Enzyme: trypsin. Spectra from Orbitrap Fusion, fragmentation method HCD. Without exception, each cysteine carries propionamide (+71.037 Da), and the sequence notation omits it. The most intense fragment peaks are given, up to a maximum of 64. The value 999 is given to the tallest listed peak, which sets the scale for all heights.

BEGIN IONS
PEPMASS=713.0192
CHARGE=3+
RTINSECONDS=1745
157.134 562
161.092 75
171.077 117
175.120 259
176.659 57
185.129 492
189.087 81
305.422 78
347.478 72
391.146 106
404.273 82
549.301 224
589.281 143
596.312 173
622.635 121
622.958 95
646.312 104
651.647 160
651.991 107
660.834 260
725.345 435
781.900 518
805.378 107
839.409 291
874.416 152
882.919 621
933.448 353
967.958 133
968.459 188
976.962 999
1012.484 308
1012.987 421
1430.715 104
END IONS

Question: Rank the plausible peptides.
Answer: LASTSDIEEKENRDSSSLR
ID confidence: 99%

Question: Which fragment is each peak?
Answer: 157.13 a2, 161.09 int ST-CO, 171.08 int ST-H2O, 175.12 y1, 185.13 b2, 189.09 int ST, 391.15 int STSD, 549.30 y5, 596.31 y10²⁺, 622.64 y16³⁺, 646.31 y6-H2O, 651.65 y17³⁺, 660.83 y11²⁺, 725.35 y12²⁺, 781.90 y13²⁺, 839.41 y14²⁺, 874.42 y15-NH3²⁺, 882.92 y15²⁺, 933.45 y16²⁺, 967.96 y17-H2O²⁺, 968.46 y17-NH3²⁺, 976.96 y17²⁺, 1012.48 y18²⁺, 1012.99 y18²⁺ M+1